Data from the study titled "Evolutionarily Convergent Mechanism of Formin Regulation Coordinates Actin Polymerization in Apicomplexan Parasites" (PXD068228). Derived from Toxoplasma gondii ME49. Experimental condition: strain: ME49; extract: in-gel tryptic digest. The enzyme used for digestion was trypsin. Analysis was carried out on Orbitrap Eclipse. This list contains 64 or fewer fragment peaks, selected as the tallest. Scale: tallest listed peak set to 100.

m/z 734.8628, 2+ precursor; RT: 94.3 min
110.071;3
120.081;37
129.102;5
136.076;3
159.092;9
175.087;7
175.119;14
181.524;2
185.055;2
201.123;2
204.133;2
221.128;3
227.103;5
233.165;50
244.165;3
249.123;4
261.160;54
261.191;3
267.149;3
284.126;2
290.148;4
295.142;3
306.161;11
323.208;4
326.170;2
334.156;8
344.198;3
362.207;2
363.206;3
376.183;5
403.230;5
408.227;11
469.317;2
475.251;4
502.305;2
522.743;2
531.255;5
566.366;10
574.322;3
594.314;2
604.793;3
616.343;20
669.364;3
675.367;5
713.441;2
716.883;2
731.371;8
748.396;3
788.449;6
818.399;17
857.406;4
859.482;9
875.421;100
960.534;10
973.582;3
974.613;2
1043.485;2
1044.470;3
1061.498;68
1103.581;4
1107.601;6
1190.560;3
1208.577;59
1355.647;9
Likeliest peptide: IFFWGSDNVLDR - 0.99
Modified residues: none
Monoisotopic mass: 1467.7147 Da
Mass error: -2.5 ppm
Intensity explained: 78%
Cleavages seen: 11 of 11
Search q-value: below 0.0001
From protein: Peptidase M16 inactive domain-containing protein (TGME49_227948, S8G6E0)
Residues: 450-461
Taxon: Toxoplasma gondii
Order not shown by the fragments: none
Explained peaks: 120.081 -> immonium F; 159.092 -> immonium W; 175.119 -> y1; 233.165 -> a2; 261.160 -> b2; 290.148 -> y2; 306.161 -> FW-CO internal; 334.156 -> FW internal; 403.230 -> y3; 408.227 -> b3; 502.305 -> y4; 522.743 -> y9-NH3++; 531.255 -> y9++; 594.314 -> b4; 604.793 -> y10++; 616.343 -> y5; 731.371 -> y6; 818.399 -> y7; 857.406 -> y8-H2O; 875.421 -> y8; 1043.485 -> y9-H2O; 1044.470 -> y9-NH3; 1061.498 -> y9; 1190.560 -> y10-H2O; 1208.577 -> y10; 1355.647 -> y11